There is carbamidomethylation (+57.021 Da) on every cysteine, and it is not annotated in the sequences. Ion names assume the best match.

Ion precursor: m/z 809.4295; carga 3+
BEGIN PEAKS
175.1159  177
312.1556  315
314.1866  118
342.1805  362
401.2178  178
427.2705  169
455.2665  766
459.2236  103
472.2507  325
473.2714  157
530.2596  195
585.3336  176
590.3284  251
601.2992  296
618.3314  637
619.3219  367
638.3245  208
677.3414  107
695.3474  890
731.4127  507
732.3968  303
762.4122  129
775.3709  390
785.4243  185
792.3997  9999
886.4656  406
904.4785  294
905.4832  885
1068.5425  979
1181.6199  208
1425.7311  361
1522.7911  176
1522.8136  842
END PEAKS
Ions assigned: y1 = 175.12; y5 = 638.32; y6 = 695.35; y7 = 792.40; y8 = 905.48; y9 = 1068.54; y10 = 1181.62; y12 = 1425.73; y13 = 1522.81; b7 = 732.40; b9 = 904.48; y6-H2O = 677.34; y7-NH3 = 775.37; b3-H2O = 312.16; b4-H2O = 459.22; b5-H2O = 530.26; b6-H2O = 601.30; b8-H2O = 785.42; b9-H2O = 886.47; int PPF = 342.18; int PPFL = 455.27; int PPFLY = 618.33; int PPFLYI = 731.41
Possible identities:
* ESIFAALATPPFLYIPGTFNTR - 90%
Modifications: none; Elemental formula: C116H172N26O31; Calculated mass: 2425.2682 Da; Precursor mass error: -0.6 ppm; Matched intensity: 90%; Bond coverage: 10 of 21; Protein match: Tyrosine specific protein phosphatases domain-containing protein (SMACR_02700, A0A8S9A808); Location: 26-47; Organism: Sordaria macrospora

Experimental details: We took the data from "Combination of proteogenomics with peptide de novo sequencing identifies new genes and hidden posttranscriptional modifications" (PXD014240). The sample was taken from Sordaria macrospora. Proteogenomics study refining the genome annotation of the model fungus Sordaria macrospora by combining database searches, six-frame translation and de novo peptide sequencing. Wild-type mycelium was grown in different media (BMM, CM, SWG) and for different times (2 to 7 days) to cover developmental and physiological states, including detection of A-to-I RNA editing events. Sample details: strain: R19027 (wild type); genotype: wild type; genome: PRJNA391581; material: mycelium; time: 7 days; medium: BMM liquid medium; method: trypsin digestion, pH 8. Proteins were subjected to digestion with trypsin.